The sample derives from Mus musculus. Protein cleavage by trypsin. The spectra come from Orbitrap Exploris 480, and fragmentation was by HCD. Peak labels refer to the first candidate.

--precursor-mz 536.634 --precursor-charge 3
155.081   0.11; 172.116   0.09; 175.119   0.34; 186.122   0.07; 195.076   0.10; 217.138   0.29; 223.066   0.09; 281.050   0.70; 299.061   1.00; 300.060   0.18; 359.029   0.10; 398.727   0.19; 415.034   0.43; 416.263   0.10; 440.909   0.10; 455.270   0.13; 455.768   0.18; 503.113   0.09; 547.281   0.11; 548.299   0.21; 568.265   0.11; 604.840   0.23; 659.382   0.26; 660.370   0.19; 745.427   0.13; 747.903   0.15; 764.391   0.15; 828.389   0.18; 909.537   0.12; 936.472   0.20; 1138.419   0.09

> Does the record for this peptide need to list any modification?
No modification to report.

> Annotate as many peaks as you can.
y1 175.119 | y5 659.382 | y6(2+) 398.727 | y7 909.537 | y7(2+) 455.270 | y9(2+) 548.299 | y10(2+) 604.840 | y13(2+) 747.903

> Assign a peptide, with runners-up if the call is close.
LGTQLADLHLENKR 99%

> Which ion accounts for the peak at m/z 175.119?
Assignment for m/z 175.119: y1, i.e. the last residue (R), charge 1+.